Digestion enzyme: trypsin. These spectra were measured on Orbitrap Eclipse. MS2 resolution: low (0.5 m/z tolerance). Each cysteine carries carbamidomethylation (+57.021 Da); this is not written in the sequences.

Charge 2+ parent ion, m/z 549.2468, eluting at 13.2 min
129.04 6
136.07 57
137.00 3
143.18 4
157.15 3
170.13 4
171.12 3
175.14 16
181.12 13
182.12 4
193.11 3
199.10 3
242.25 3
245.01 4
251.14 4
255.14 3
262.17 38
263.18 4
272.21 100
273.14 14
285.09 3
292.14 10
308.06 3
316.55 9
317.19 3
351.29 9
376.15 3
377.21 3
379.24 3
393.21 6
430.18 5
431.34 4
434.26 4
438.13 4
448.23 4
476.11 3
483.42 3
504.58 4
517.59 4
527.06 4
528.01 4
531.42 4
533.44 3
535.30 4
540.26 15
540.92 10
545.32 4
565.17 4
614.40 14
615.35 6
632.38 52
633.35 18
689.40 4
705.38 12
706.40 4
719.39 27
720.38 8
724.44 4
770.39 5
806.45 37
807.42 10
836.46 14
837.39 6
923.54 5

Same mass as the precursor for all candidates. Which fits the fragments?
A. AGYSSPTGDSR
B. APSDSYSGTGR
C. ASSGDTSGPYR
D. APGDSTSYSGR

A fits best.

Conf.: very high
Explained peaks: imm. Y 136.07, y6 632.38, y2 262.17, y8 806.45, y7 719.39, y6 13C 633.35, y1 175.14, precursor-H2O(2+) 540.26, b9 836.46, y6-H2O 614.40, b3 292.14, y8 13C 807.42, a4 or y7-H2O(2+) 351.29, y7 13C 720.38, b2 129.04, b9 13C 837.39, b10 923.54, b5-H2O 448.23, y4 434.26, b6-H2O 545.32, y1-H2O 157.15, y3 377.21, b4 379.24